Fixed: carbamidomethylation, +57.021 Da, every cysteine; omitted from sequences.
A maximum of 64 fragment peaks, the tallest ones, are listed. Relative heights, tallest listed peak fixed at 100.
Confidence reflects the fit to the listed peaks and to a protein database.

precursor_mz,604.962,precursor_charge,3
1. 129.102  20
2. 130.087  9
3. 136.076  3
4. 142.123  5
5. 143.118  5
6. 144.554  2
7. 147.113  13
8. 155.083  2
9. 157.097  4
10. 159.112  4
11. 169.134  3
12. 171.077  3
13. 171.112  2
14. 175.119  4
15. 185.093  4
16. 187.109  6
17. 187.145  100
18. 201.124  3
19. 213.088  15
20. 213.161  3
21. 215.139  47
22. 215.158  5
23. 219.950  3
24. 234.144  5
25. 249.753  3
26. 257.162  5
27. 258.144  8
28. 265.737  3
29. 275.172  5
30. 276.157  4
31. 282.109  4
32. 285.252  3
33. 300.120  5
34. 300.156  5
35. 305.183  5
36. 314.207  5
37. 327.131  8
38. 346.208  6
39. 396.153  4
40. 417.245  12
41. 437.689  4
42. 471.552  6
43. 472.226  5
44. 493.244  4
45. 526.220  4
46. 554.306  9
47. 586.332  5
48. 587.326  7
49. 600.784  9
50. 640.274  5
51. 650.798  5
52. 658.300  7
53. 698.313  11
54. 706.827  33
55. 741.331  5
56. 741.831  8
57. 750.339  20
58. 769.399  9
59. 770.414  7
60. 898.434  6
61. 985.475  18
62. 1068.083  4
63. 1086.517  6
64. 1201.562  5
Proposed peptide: TLVSPDNTSENTHAAQK
Chance of being right: 99%
Chemical formula: C74H121N23O30 | Share of listed intensity explained: 77% | Precursor neutral mass: 1811.864 Da
Matched peaks:
ion	m/z
y1 +K	147.113
y2 +Q	275.172
y3 +A	346.208
y4 +A	417.245
y5 +H	554.306
y7 +NT	769.399
y8 +E	898.434
y9 +S	985.475
y9++	493.244
y10 +T	1086.517
y11++ +N	600.784
y12++ +D	658.300
y13++ +P	706.827
y14++ +S	750.339
b2 +TL	215.139
b3 +V	314.207
y1-H2O	129.102
y1-NH3	130.087
y2-H2O	257.162
y2-NH3	258.144
y13-NH3++	698.313
y14-H2O++	741.331
y14-NH3++	741.831
a2	187.145
SP-CO internal	157.097
VS-CO internal	159.112
SP internal	185.093
VS internal	187.109
PD internal	213.088
LV internal	213.161
SPD-H2O internal	282.109
SPD internal	300.120
PDN internal	327.131

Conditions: Digestion was done with trypsin. The method of fragmentation was HCD.